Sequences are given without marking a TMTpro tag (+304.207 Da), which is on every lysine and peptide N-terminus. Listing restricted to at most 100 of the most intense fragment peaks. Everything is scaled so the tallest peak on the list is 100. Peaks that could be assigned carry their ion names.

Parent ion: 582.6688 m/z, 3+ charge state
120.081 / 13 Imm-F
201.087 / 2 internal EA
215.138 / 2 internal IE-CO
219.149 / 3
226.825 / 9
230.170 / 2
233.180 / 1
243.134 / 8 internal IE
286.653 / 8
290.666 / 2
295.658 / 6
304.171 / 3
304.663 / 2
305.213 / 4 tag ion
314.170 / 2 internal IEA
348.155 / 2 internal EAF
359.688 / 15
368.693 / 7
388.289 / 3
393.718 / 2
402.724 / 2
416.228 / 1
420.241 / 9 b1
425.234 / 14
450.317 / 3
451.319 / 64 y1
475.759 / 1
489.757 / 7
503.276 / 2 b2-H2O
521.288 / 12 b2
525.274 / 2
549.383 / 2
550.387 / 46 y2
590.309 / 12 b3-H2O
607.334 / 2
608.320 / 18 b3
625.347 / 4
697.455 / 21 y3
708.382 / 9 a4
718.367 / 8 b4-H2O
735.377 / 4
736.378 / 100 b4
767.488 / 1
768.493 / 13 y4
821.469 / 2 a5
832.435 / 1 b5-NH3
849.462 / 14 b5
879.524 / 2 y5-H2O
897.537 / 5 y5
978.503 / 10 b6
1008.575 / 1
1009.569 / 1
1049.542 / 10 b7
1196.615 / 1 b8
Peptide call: DTSQIEAFVK, 99%
Modifications: only the fixed ones | Formula: C66[13C]14H130N14[15N]4O24 | Precursor mass error: -0.6 ppm | Backbone bonds with an ion: 9 of 9 | From protein: Maltoporin (lamB, Q6MNL8) | Measured neutral mass: 1744.985 Da | Stretches of unproven order: none

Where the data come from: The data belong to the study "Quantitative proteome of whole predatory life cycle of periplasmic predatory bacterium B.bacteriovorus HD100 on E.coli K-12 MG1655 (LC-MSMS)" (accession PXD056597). This one is from Bdellovibrio bacteriovorus HD100. The sample was digested using trypsin. Source instrument: Orbitrap Fusion Lumos.